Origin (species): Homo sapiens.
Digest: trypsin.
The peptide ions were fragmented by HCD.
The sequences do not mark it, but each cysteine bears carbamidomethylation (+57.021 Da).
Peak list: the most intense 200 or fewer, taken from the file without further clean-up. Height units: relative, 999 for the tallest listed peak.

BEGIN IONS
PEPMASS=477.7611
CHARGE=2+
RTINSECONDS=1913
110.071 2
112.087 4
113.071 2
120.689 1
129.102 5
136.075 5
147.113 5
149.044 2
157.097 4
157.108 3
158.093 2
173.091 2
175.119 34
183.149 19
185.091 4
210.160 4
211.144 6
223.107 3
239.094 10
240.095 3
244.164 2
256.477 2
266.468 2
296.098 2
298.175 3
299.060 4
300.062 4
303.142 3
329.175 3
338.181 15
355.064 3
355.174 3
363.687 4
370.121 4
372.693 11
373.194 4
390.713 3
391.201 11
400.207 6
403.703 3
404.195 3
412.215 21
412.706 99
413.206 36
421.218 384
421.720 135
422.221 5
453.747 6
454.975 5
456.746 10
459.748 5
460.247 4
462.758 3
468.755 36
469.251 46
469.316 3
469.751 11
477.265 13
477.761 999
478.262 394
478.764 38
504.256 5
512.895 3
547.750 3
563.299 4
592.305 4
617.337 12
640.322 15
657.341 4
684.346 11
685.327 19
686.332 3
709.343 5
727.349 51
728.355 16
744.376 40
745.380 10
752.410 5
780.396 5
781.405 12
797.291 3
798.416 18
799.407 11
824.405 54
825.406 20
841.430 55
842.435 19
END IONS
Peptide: IPSYRYR
Match probability: 95%
Theoretical neutral mass: 953.5083 Da; Error: -0.7 ppm; Source protein: Voltage-dependent calcium channel gamma-2 subunit (CACNG2, Q9Y698); Protein's organism: Homo sapiens; Residues the ladder does not order: Y4-R5
Fragment annotation: 112.087: imm. R-NH3, 136.075: imm. Y, 157.097: int PS-CO, 157.108: y1-H2O+, 158.093: y1-NH3+, 175.119: y1+, 183.149: a2+, 185.091: int PS, 211.144: b2+, 298.175: b3+, 329.175: y4++, 338.181: y2+, 363.687: y5-H2O++, 372.693: y5++, 373.194: y5++ M+1, 412.215: y6-H2O++, 412.706: y6-NH3++, 413.206: y6-NH3++ M+1, 421.218: y6++, 421.720: y6++ M+1, 422.221: y6++ M+2, 468.755: precursor-H2O++, 469.251: precursor-NH3++, 469.751: precursor-NH3++ M+1, 477.761: precursor++, 478.262: precursor++ M+1, 478.764: precursor++ M+2, 504.256: int PSYR, 617.337: b5+, 640.322: y4-NH3+, 657.341: y4+, 727.349: y5-NH3+, 728.355: y5-NH3+ M+1, 744.376: y5+, 745.380: y5+ M+1, 752.410: a6+, 780.396: b6+, 824.405: y6-NH3+, 825.406: y6-NH3+ M+1, 841.430: y6+, 842.435: y6+ M+1